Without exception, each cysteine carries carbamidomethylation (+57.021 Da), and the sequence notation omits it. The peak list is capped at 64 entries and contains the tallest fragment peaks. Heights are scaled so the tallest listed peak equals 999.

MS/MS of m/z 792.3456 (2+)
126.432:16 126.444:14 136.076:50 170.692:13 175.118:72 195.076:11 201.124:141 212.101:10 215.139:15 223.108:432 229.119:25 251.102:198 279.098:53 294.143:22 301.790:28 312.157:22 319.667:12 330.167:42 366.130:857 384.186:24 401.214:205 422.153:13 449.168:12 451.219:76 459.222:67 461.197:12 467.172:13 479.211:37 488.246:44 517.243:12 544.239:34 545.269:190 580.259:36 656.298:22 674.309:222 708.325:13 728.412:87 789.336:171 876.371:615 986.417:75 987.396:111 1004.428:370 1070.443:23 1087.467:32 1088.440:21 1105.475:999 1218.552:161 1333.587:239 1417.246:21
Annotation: 136.08 [imm. Y]; 175.12 [y1]; 201.12 [int(DI-CO)]; 215.14 [int(IT)]; 223.11 [a2]; 229.12 [int(DI)]; 251.10 [b2]; 279.10 [int(YD)]; 312.16 [int(DIT-H2O)]; 330.17 [int(DIT)]; 366.13 [b3]; 384.19 [y3-NH3]; 401.21 [y3]; 451.22 [a4]; 479.21 [b4]; 488.25 [y4]; 544.24 [y10-H2O²⁺]; 545.27 [y5]; 580.26 [b5]; 656.30 [y6-H2O]; 674.31 [y6]; 708.33 [b6]; 789.34 [y7]; 876.37 [y8]; 986.42 [y9-H2O]; 987.40 [y9-NH3]; 1004.43 [y9]; 1087.47 [y10-H2O]; 1088.44 [y10-NH3]; 1105.48 [y10]; 1218.55 [y11]; 1333.59 [y12]
Peptide call: SYDITQSDEGSPER (0.99)
PTMs: none
Bond coverage: 11 of 13
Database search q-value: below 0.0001

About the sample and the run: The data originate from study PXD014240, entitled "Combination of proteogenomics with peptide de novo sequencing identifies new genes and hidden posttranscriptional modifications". The sample was obtained from Sordaria macrospora. The sample: strain: R19027 (wild type); genotype: wild type; genome: PRJNA391581; material: mycelium; time: 7 days; medium: BMM liquid medium; method: trypsin digestion, pH 8. Digest: trypsin.